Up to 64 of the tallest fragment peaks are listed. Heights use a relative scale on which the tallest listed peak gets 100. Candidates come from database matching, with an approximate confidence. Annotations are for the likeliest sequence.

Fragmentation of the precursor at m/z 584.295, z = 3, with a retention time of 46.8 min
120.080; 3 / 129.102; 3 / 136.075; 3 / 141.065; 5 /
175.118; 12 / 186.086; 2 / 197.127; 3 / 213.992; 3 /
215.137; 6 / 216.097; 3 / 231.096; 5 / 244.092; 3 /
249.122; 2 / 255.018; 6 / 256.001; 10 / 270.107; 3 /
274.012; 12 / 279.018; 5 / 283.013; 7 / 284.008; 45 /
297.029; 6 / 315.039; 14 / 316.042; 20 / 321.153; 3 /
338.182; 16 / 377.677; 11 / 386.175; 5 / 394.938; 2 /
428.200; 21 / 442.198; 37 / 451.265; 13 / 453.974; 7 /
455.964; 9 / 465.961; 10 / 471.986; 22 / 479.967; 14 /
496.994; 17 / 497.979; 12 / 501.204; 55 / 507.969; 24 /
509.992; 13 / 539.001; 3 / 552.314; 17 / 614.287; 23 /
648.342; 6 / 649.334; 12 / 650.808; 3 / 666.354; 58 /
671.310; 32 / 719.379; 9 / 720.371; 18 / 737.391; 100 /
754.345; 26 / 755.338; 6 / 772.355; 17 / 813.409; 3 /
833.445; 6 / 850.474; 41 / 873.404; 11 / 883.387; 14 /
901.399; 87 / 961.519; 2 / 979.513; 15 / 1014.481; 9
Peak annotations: 136.08 immonium Y | 175.12 y1+ | 186.09 int(AN) | 197.13 int(TL-H2O) | 215.14 int(TL) | 216.10 int(NT) | 231.10 int(TE) | 321.15 y2-NH3+ | 338.18 y2+ | 377.68 b8-H2O++ | 386.18 b4+ | 442.20 b9-H2O++ | 451.27 y3+ | 501.20 b5+ | 552.31 y4+ | 614.29 b6+ | 648.34 y5-H2O+ | 649.33 y5-NH3+ | 650.81 b13++ | 666.35 y5+ | 671.31 b7+ | 719.38 y6-H2O+ | 720.37 y6-NH3+ | 737.39 y6+ | 754.35 b8-H2O+ | 772.36 b8+ | 833.45 y7-NH3+ | 850.47 y7+ | 873.40 a9+ | 883.39 b9-H2O+ | 901.40 b9+ | 979.51 y8+ | 1014.48 b10+
Rank 1: RGGDDLGTEIANTLYR [99%]
Intensity explained: 69%
Bond coverage: 12 of 15
Protein: Exosome complex component RRP42 (EXOSC7, Q15024)
Protein positions: 96-111
Taxon: Homo sapiens
Neutral mass: 1749.863 Da
Order not shown by the fragments: R1-D4

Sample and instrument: The biological source of the sample is Homo sapiens. Fragmentation mode: HCD.